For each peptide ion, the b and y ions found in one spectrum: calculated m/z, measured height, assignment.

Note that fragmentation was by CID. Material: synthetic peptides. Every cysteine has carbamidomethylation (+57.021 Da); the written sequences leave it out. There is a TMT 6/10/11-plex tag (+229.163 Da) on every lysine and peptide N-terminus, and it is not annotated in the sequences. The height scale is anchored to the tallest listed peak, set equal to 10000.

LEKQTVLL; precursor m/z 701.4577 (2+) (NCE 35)
[343.254, 200] "b1";
[465.813, 200] "y6²⁺";
[472.297, 500] "b2";
[479.310, 800] "b4²⁺";
[529.834, 3601] "b5²⁺";
[579.368, 9102] "b6²⁺";
[635.910, 10000] "b7²⁺";
[829.555, 100] "b3";
[930.619, 500] "y6";
[957.613, 100] "b4";
[1059.661, 400] "y7";
[1157.729, 100] "b6"

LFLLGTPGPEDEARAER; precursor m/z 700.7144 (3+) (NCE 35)
[304.162, 300] "y2";
[343.254, 1801] "b1";
[366.193, 3601] "y6²⁺";
[375.199, 800] "y3";
[423.707, 1400] "y7²⁺";
[488.228, 500] "y8²⁺";
[490.323, 2300] "b2";
[531.300, 300] "y4";
[536.755, 1000] "y9²⁺";
[565.265, 900] "y10²⁺";
[602.337, 700] "y5";
[603.407, 3601] "b3";
[613.792, 4399] "y11²⁺";
[664.315, 1100] "y12²⁺";
[692.826, 900] "y13²⁺";
[716.491, 2300] "b4";
[731.379, 1700] "y6";
[749.368, 2400] "y14²⁺";
[773.512, 2300] "b5";
[805.910, 1801] "y15²⁺";
[846.406, 1500] "y7";
[863.472, 1500] "b14²⁺";
[874.560, 4199] "b6";
[879.444, 4900] "y16²⁺";
[898.991, 700] "b15²⁺";
[963.512, 10000] "b16²⁺";
[971.613, 2000] "b7";
[975.449, 100] "y8";
[1028.634, 600] "b8";
[1072.502, 300] "y9";
[1129.523, 200] "y10";
[1226.576, 500] "y11";
[1254.729, 300] "b10";
[1369.756, 1100] "b11";
[1498.799, 300] "b12"

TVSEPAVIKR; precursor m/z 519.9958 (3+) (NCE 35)
[175.119, 1400] "y1";
[323.234, 100] "y3²⁺";
[331.218, 400] "b1";
[372.768, 300] "y4²⁺";
[408.287, 300] "y5²⁺";
[430.286, 500] "b2";
[456.813, 10000] "y6²⁺";
[532.377, 100] "y2";
[564.851, 700] "y8²⁺";
[614.385, 1100] "y9²⁺";
[645.461, 600] "y3";
[646.361, 3501] "b4";
[692.434, 3501] "b9²⁺";
[743.414, 100] "b5";
[744.529, 200] "y4";
[814.451, 600] "b6";
[815.566, 200] "y5";
[912.619, 300] "y6";
[913.519, 300] "b7"

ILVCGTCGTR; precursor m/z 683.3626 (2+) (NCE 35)
[333.188, 400] "y3";
[343.254, 4299] "b1";
[455.697, 400] "y8²⁺";
[456.338, 4399] "b2";
[493.219, 400] "y4";
[555.407, 3899] "b3";
[594.266, 300] "y5";
[651.288, 2400] "y6";
[715.437, 1400] "b4";
[772.459, 900] "b5";
[811.319, 4900] "y7";
[873.507, 1500] "b6";
[910.387, 5098] "y8";
[1023.471, 10000] "y9";
[1033.537, 1100] "b7";
[1090.559, 600] "b8";
[1191.606, 1200] "b9"

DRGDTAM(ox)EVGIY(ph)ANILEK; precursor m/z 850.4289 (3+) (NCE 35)
[337.177, 900] "b4²⁺";
[345.197, 600] "b1";
[366.247, 100] "y4²⁺";
[376.276, 2500] "y1";
[387.701, 300] "b5²⁺";
[423.219, 400] "b6²⁺";
[458.787, 100] "y6²⁺";
[496.737, 400] "b7²⁺";
[501.298, 300] "b2";
[505.318, 2300] "y2";
[558.320, 200] "b3";
[561.258, 2100] "b8²⁺";
[580.302, 400] "y7²⁺";
[610.793, 2600] "b9²⁺";
[618.402, 4700] "y3";
[636.844, 300] "y8²⁺";
[639.303, 1600] "b10²⁺";
[665.354, 500] "y9²⁺";
[673.347, 1300] "b4";
[695.845, 2800] "b11²⁺";
[714.889, 700] "y10²⁺";
[731.486, 1801] "y4";
[774.394, 400] "b5";
[779.410, 800] "y11²⁺";
[817.360, 10000] "b12²⁺";
[845.529, 200] "y5";
[888.446, 400] "y13²⁺";
[909.900, 3401] "b14²⁺";
[916.567, 1100] "y6";
[938.970, 400] "y14²⁺";
[966.442, 4399] "b15²⁺";
[992.467, 600] "b7";
[996.484, 300] "y15²⁺";
[1022.984, 1801] "b16²⁺";
[1024.994, 600] "y16²⁺";
[1087.505, 2100] "b17²⁺";
[1103.045, 600] "y17²⁺";
[1121.509, 700] "b8";
[1159.596, 2100] "y7";
[1220.578, 1000] "b9";
[1272.680, 300] "y8";
[1277.599, 300] "b10";
[1329.702, 2100] "y9";
[1390.683, 200] "b11";
[1428.770, 300] "y10";
[1876.933, 200] "y14"

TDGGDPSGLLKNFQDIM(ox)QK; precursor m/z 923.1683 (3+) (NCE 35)
[376.276, 400] "y1";
[446.245, 1600] "b2";
[675.315, 8799] "b5";
[750.427, 800] "b11²⁺";
[764.454, 1200] "y4";
[880.983, 400] "b13²⁺";
[945.012, 400] "b14²⁺";
[1002.526, 3601] "b15²⁺";
[1047.095, 10000] "y14²⁺";
[1059.068, 800] "b16²⁺";
[1161.630, 2000] "y17²⁺"

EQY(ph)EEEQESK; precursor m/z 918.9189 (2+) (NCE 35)
[359.213, 4299] "b1";
[376.276, 6001] "y1";
[463.308, 10000] "y2";
[487.271, 3601] "b2";
[489.751, 500] "y6²⁺";
[592.350, 5000] "y3";
[675.787, 500] "y8²⁺";
[720.409, 7500] "y4";
[730.301, 3601] "b3";
[739.816, 700] "y9²⁺";
[849.452, 8501] "y5";
[859.344, 6602] "b4";
[978.494, 5000] "y6";
[988.386, 7002] "b5";
[1107.537, 3799] "y7";
[1117.429, 8799] "b6";
[1245.487, 3799] "b7";
[1350.566, 2800] "y8";
[1374.530, 7598] "b8";
[1461.562, 5601] "b9";
[1478.625, 600] "y9"

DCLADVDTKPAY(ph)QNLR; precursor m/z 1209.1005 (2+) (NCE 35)
[345.197, 200] "b1";
[505.228, 400] "b2";
[530.305, 200] "y4";
[618.312, 1100] "b3";
[689.349, 1300] "b4";
[700.368, 400] "y9²⁺";
[738.892, 200] "b9²⁺";
[773.334, 400] "y5";
[787.418, 400] "b10²⁺";
[804.376, 8398] "b5";
[807.416, 600] "y11²⁺";
[844.371, 300] "y6";
[864.930, 300] "y12²⁺";
[900.448, 100] "y13²⁺";
[903.444, 1500] "b6";
[941.424, 3601] "y7";
[956.990, 200] "y14²⁺";
[1018.471, 10000] "b7";
[1037.005, 3899] "y15²⁺";
[1065.503, 100] "b14²⁺";
[1119.519, 500] "b8";
[1122.045, 500] "b15²⁺";
[1298.682, 600] "y8";
[1399.730, 7202] "y9";
[1476.777, 2600] "b9";
[1514.757, 1100] "y10";
[1613.825, 3701] "y11";
[1644.867, 300] "b11";
[1728.852, 400] "y12";
[1799.889, 200] "y13";
[1887.896, 100] "b12"

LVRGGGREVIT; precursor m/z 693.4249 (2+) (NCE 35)
[343.254, 1731] "b1";
[385.248, 192] "b6²⁺";
[394.717, 385] "y8²⁺";
[442.323, 8462] "b2";
[463.298, 3076] "b7²⁺";
[472.767, 577] "y9²⁺";
[522.301, 385] "y10²⁺";
[527.820, 5190] "b8²⁺";
[577.354, 8271] "b9²⁺";
[598.424, 2693] "b3";
[617.362, 961] "y5";
[633.896, 10000] "b10²⁺";
[674.383, 192] "y6";
[712.467, 385] "b5";
[731.405, 577] "y7";
[769.488, 769] "b6";
[788.426, 4231] "y8";
[925.589, 192] "b7";
[944.527, 385] "y9";
[1043.596, 385] "y10";
[1153.700, 192] "b9"